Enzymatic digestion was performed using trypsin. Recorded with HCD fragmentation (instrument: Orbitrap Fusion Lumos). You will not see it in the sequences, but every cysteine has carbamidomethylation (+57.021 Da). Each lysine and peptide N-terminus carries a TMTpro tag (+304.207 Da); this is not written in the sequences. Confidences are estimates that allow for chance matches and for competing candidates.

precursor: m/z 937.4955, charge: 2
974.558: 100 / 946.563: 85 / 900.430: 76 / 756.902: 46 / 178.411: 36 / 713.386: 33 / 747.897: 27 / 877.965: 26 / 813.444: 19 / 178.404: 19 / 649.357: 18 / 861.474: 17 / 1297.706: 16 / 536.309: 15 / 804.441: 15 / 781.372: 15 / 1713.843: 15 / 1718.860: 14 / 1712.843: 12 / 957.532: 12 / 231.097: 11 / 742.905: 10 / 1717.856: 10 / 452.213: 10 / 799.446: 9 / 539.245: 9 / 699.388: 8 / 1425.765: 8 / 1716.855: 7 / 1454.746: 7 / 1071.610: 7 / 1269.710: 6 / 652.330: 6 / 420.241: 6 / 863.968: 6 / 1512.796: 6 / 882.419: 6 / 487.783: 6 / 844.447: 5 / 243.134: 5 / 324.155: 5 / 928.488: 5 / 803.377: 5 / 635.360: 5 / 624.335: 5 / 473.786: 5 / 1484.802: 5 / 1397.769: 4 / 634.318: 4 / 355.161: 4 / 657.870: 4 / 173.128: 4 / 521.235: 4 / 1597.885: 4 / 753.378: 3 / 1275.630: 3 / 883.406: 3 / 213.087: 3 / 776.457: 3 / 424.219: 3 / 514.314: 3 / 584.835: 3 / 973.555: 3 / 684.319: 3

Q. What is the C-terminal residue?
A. T, that is, threonine.

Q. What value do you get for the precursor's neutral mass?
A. Subtract 1.00728 from the m/z and multiply the result by 2: 1872.976 Da.

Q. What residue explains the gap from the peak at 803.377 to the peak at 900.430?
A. It works out to 97.053, which fits proline (P) (residue mass 97.053).

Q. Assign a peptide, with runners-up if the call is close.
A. DREVGIPPEQSLET
Assignment confidence: high, 99%

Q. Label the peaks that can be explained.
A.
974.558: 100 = b6 / 946.563: 85 = a6 / 900.430: 76 = y8 / 756.902: 46 = b11²⁺ / 178.411: 36 = ? / 713.386: 33 = b10²⁺ / 747.897: 27 = b11-H2O²⁺ / 877.965: 26 = b13²⁺ / 813.444: 19 = b12²⁺ / 178.404: 19 = ? / 649.357: 18 = b9²⁺ / 861.474: 17 = b5 / 1297.706: 16 = b9 / 536.309: 15 = b7²⁺ / 804.441: 15 = ? / 781.372: 15 = ? / 1713.843: 15 = ? / 1718.860: 14 = ? / 1712.843: 12 = ? / 957.532: 12 = b6-NH3 / 231.097: 11 = y2-H2O / 742.905: 10 = ? / 1717.856: 10 = ? / 452.213: 10 = PPEQ internal / 799.446: 9 = ? / 539.245: 9 = PPEQS internal / 699.388: 8 = ? / 1425.765: 8 = b10 / 1716.855: 7 = ? / 1454.746: 7 = y13 / 1071.610: 7 = b7 / 1269.710: 6 = a9 / 652.330: 6 = PPEQSL internal / 420.241: 6 = b1 / 863.968: 6 = ? / 1512.796: 6 = b11 / 882.419: 6 = y8-H2O / 487.783: 6 = ? / 844.447: 5 = b5-NH3 / 243.134: 5 = LE internal / 324.155: 5 = PPE internal / 928.488: 5 = parent-H2O²⁺ / 803.377: 5 = y7 / 635.360: 5 = ? / 624.335: 5 = ? / 473.786: 5 = ? / 1484.802: 5 = a11 / 1397.769: 4 = a10 / 634.318: 4 = ? / 355.161: 4 = PEQ internal / 657.870: 4 = ? / 173.128: 4 = ? / 521.235: 4 = ? / 1597.885: 4 = ? / 753.378: 3 = ? / 1275.630: 3 = ? / 883.406: 3 = y8-NH3 / 213.087: 3 = ? / 776.457: 3 = ? / 424.219: 3 = ? / 514.314: 3 = ? / 584.835: 3 = b8²⁺ / 973.555: 3 = ? / 684.319: 3 = PEQSLE internal

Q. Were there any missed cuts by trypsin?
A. Missed after R2; count 1.